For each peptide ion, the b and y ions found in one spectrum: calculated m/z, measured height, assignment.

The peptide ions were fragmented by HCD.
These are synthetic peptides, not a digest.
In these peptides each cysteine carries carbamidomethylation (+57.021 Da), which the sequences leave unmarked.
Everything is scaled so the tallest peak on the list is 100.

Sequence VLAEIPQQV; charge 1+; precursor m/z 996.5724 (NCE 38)
213.1598 ... 100 <b2>
284.1969 ... 73 <b3>
471.2562 ... 57 <y4>
246.1448 ... 45 <y2>
413.2395 ... 38 <b4>
374.2034 ... 11 <y3>
118.0863 ... 5 <y1>

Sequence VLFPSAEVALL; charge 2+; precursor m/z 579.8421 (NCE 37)
213.1598 ... 100 <b2>
132.1019 ... 91 <y1>
744.3926 ... 72 <b7>
245.1860 ... 50 <y2>
843.4611 ... 27 <b8>
360.2282 ... 17 <b3>
615.3501 ... 15 <b6>

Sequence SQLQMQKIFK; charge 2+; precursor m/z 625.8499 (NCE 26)
216.0979 ... 100 <b2>
1035.6019 ... 77 <y8>
922.5179 ... 58 <y7>
518.3046 ... 51 <y8 2+>
794.4593 ... 43 <y6>
294.1812 ... 42 <y2>
957.5186 ... 38 <b8>
329.1819 ... 27 <b3>
147.1128 ... 26 <y1>
1104.5870 ... 21 <b9>
663.4188 ... 15 <y5>
407.2653 ... 12 <y3>
535.3602 ... 12 <y4>
457.2405 ... 10 <b4>
588.2810 ... 9 <b5>
844.4346 ... 8 <b7>
716.3396 ... 7 <b6>
461.7626 ... 6 <y7 2+>
582.3339 ... 6 <y9 2+>
552.7972 ... 2 <b9 2+>

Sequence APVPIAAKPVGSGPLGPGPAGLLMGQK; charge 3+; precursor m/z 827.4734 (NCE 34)
169.0972 ... 100 <b2>
1068.5870 ... 36 <y11>
268.1656 ... 34 <b3>
1125.6085 ... 27 <y12>
534.7972 ... 21 <y11 2+>
746.4229 ... 20 <y7>
914.5128 ... 19 <y9>
463.2333 ... 19 <y4>
332.1928 ... 18 <y3>
1107.1273 ... 18 <y24 2+>
457.7600 ... 17 <y9 2+>
576.3174 ... 17 <y5>
971.5342 ... 16 <y10>
147.1128 ... 15 <y1>
1732.9414 ... 13 <y19>
1145.6677 ... 12 <b13>
817.4600 ... 10 <y8>
563.3079 ... 8 <y12 2+>
668.3763 ... 8 <y14 2+>
1536.8203 ... 8 <y17>
1002.0590 ... 7 <y22 2+>
1088.6462 ... 7 <b12>
365.2183 ... 6 <b4>
866.9744 ... 6 <y19 2+>
689.4014 ... 5 <y6>
748.4716 ... 5 <b8>
1238.6925 ... 4 <y13>
931.0219 ... 4 <y20 2+>
818.4480 ... 4 <y18 2+>
1392.7667 ... 4 <y15>
549.3395 ... 3 <b6>
275.1714 ... 3 <y2>

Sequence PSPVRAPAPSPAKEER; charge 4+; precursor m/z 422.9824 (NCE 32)
729.3890 ... 100 <y6>
365.1981 ... 92 <y6 2+>
175.1190 ... 89 <y1>
388.7243 ... 70 <b8 2+>
632.3362 ... 63 <y5>
185.0921 ... 62 <b2>
502.2792 ... 54 <y14 3+>
776.4413 ... 43 <b8>
531.2899 ... 43 <y15 3+>
561.2991 ... 42 <y4>
304.1616 ... 40 <y2>
433.2041 ... 38 <y3>
816.4210 ... 28 <y7>
457.2405 ... 26 <y8 2+>

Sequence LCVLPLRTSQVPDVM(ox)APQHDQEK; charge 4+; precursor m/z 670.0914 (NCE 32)
274.1220 ... 100 <b2>
881.4112 ... 64 <y7>
705.8195 ... 60 <y12 2+>
373.1904 ... 54 <b3>
731.3636 ... 45 <y19 3+>
441.2092 ... 30 <y7 2+>
952.4483 ... 28 <y8>
802.0812 ... 22 <y21 3+>
769.0583 ... 22 <y20 3+>
599.7797 ... 20 <y10 2+>
656.2998 ... 18 <y5>
476.7278 ... 17 <y8 2+>
1096.5419 ... 16 <y19 2+>
147.1128 ... 14 <y1>
1410.6318 ... 14 <y12>
519.2409 ... 12 <y4>
1099.4836 ... 11 <y9>
550.2455 ... 10 <y9 2+>
657.2932 ... 8 <y11 2+>
855.4247 ... 8 <y22 3+>
404.2140 ... 8 <y3>
486.2745 ... 7 <b4>
470.8821 ... 5 <y12 3+>
276.1554 ... 4 <y2>
584.8290 ... 4 <b10 2+>

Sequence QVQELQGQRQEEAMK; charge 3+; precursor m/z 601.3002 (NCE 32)
787.8832 ... 100 <y13 2+>
723.8539 ... 90 <y12 2+>
659.3326 ... 69 <y11 2+>
538.7613 ... 62 <y9 2+>
147.1128 ... 54 <y1>
602.7906 ... 52 <y10 2+>
278.1533 ... 30 <y2>
349.1904 ... 26 <y3>
837.4174 ... 19 <y14 2+>
228.1343 ... 18 <b2>
727.3552 ... 14 <b12 2+>
1076.5153 ... 13 <y9>
478.2330 ... 10 <y4>
828.3939 ... 6 <b14 2+>
1204.5739 ... 3 <y10>
446.2213 ... 3 <y7 2+>
891.4353 ... 3 <y7>
1317.6580 ... 2 <y11>
510.2506 ... 2 <y8 2+>

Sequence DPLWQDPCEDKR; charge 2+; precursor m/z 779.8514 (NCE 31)
804.3669 ... 100 <y6>
326.1711 ... 43 <b3>
1047.4524 ... 36 <y8>
303.2139 ... 32 <y2>
919.3938 ... 29 <y7>
1233.5317 ... 29 <y9>
722.3379 ... 26 <y11 2+>
213.0870 ... 18 <b2>
512.2504 ... 15 <b4>
617.2695 ... 15 <y9 2+>
640.3090 ... 13 <b5>
175.1190 ... 9 <y1>
755.3359 ... 8 <b6>
1346.6157 ... 5 <y10>
673.8115 ... 5 <y10 2+>
418.2408 ... 4 <y3>
707.3141 ... 2 <y5>
402.6871 ... 2 <y6 2+>
1141.4619 ... 1 <b9>
524.2299 ... 1 <y8 2+>
547.2834 ... 1 <y4>
1256.4888 ... 1 <b10>

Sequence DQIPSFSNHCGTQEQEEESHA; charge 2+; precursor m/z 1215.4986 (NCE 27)
1037.4138 ... 100 <y18 2+>
244.0928 ... 29 <b2>
1093.9558 ... 20 <y19 2+>
227.1139 ... 13 <y2>
314.1459 ... 11 <y3>
1157.9851 ... 10 <y20 2+>
1170.9747 ... 8 <b20 2+>
357.1768 ... 8 <b3>
1244.5026 ... 6 <y11>
945.3714 ... 5 <y16 2+>
572.2311 ... 5 <y5>
443.1885 ... 4 <y4>
701.2737 ... 4 <y6>
829.3323 ... 3 <y7>
688.3301 ... 2 <b6>

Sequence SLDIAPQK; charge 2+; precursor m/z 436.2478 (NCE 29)
372.2242 ... 100 <y3>
671.3723 ... 89 <y6>
201.1234 ... 39 <b2>
443.2613 ... 34 <y4>
316.1503 ... 20 <b3>
556.3453 ... 18 <y5>
275.1714 ... 4 <y2>
147.1128 ... 3 <y1>
784.4564 ... 2 <y7>
429.2344 ... 1 <b4>
392.7318 ... 1 <y7 2+>
500.2715 ... 1 <b5>

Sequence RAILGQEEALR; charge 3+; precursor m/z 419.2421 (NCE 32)
341.2296 ... 100 <b3>
454.3136 ... 57 <b4>
488.2827 ... 57 <y4>
617.3253 ... 56 <y5>
511.3351 ... 53 <b5>
359.2401 ... 52 <y3>
175.1190 ... 46 <y1>
639.3937 ... 25 <b6>
288.2030 ... 19 <y2>
228.1455 ... 12 <b2>
802.4053 ... 7 <y7>
768.4363 ... 5 <b7>
256.1712 ... 4 <b5 2+>
745.3839 ... 4 <y6>
227.6604 ... 2 <b4 2+>
897.4789 ... 1 <b8>
915.4894 ... 1 <y8>
320.2005 ... 1 <b6 2+>
180.1237 ... 1 <y3 2+>
373.1956 ... 1 <y6 2+>

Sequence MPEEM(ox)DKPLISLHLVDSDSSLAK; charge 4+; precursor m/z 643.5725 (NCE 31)
814.0807 ... 100 <y22 3+>
921.4524 ... 71 <y9>
822.3840 ... 55 <y8>
847.9698 ... 52 <y16 2+>
147.1128 ... 42 <y1>
1034.5364 ... 39 <y10>
218.1499 ... 27 <y2>
505.2980 ... 25 <y5>
707.3570 ... 22 <y7>
586.3013 ... 22 <y11 2+>
565.6490 ... 20 <y16 3+>
781.7298 ... 20 <y21 3+>
533.2980 ... 15 <y15 3+>
742.9014 ... 15 <y14 2+>
513.2512 ... 14 <b13 3+>
799.4434 ... 11 <y15 2+>
1171.5953 ... 11 <y11>
769.3731 ... 10 <b13 2+>
620.3250 ... 8 <y6>
331.2340 ... 8 <y3>
358.1431 ... 7 <b3>
634.2211 ... 7 <b5>
1043.0485 ... 6 <y19 2+>
700.8436 ... 6 <b12 2+>
875.4493 ... 5 <b15 2+>

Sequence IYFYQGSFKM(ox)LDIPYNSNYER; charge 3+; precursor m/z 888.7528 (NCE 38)
1042.4589 ... 100 <y8>
277.1547 ... 46 <b2>
175.1190 ... 46 <y1>
945.4061 ... 25 <y7>
1155.5430 ... 24 <y9>
782.3428 ... 21 <y6>
668.2998 ... 15 <y5>
424.2231 ... 14 <b3>
581.2678 ... 9 <y4>
1383.6539 ... 8 <y11>
521.7331 ... 8 <y8 2+>
1270.5698 ... 7 <y10>